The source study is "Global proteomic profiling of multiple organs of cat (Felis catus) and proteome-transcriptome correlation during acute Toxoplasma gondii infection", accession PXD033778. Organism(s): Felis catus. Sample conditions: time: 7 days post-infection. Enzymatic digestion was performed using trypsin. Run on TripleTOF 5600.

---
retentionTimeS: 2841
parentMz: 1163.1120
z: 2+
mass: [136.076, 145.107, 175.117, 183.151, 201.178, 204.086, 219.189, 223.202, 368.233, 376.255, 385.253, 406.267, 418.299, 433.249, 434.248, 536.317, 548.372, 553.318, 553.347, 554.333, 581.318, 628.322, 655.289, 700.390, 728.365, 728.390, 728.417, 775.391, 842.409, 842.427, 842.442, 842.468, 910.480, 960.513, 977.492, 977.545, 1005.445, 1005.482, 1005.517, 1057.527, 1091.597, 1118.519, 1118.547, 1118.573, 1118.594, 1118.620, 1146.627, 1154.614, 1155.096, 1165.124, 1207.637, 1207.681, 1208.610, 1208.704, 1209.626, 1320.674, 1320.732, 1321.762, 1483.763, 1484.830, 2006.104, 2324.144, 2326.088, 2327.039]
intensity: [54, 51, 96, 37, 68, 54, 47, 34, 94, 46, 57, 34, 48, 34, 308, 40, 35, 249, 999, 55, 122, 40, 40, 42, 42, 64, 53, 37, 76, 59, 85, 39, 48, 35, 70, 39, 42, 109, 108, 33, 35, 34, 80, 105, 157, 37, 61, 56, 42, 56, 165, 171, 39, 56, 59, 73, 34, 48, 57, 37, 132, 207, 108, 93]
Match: [iTRAQ8plex]-EFFNYLPLSNQDPAPIR - 0.99
Precursor mass error: -0.6 ppm | Share of listed intensity explained: 52% | Bond coverage: 10 of 16 | Species: Felis catus | Residues whose order the peaks leave open: P7-S9, N10-D12, P13-A14, P15-I16
Peak labels:
m/z 553.347: y5+
m/z 434.248: b1+
m/z 553.318: a2+
m/z 1207.637: y11+
m/z 581.318: b2+
m/z 1005.482: b5+
m/z 1118.573: b6+
m/z 175.117: y1+
m/z 368.233: y3-NH3+
m/z 842.442: b4+
m/z 977.492: a5+
m/z 728.390: b3+
m/z 385.253: y3+
m/z 1483.763: y13+
m/z 1154.614: precursor-NH3++
m/z 136.076: immonium Y
m/z 910.480: y8+
m/z 700.390: a3+
m/z 536.317: y5-NH3+
m/z 406.267: a1+
m/z 1320.732: y12+